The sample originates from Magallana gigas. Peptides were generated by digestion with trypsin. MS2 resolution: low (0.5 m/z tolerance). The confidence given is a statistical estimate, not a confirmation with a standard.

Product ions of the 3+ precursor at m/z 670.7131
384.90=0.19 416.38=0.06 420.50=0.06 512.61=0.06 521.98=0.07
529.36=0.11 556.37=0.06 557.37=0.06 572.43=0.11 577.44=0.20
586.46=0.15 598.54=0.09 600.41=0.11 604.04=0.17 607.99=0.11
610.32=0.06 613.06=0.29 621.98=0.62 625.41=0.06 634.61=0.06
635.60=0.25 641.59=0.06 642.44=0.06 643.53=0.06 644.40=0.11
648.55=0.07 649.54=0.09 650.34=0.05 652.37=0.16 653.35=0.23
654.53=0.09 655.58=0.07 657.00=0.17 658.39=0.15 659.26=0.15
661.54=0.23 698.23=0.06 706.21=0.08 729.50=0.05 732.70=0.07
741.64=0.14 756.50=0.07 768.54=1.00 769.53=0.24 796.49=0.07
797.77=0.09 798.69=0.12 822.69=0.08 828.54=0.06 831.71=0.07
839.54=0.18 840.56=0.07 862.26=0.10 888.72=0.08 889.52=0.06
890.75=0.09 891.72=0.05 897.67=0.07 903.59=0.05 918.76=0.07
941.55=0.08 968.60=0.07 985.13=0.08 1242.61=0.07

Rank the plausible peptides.
SLKEAAEVLTEAPAALQLR
Conf.: confident, 99%

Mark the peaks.
384.90 y(7) 2+; 416.38 y(3); 521.98 b(10) 2+; 529.36 y(4) or b(5); 577.44 b(11)-H2O 2+; 586.46 b(11) 2+; 600.41 y(5) or b(6); 613.06 b(12)-H2O 2+; 621.98 b(12) 2+; 641.59 y(12) 2+; 653.35 y(6)-H2O; 654.53 y(6)-H2O M+1; 661.54 b(13)-H2O 2+; 729.50 b(7); 741.64 y(14) 2+ or b(15) 2+; 768.54 y(7); 769.53 y(7) M+1; 828.54 b(8); 839.54 y(8); 840.56 y(8) M+1; 862.26 b(17) 2+; 918.76 b(18) 2+; 941.55 b(9); 968.60 y(9); 1242.61 b(12)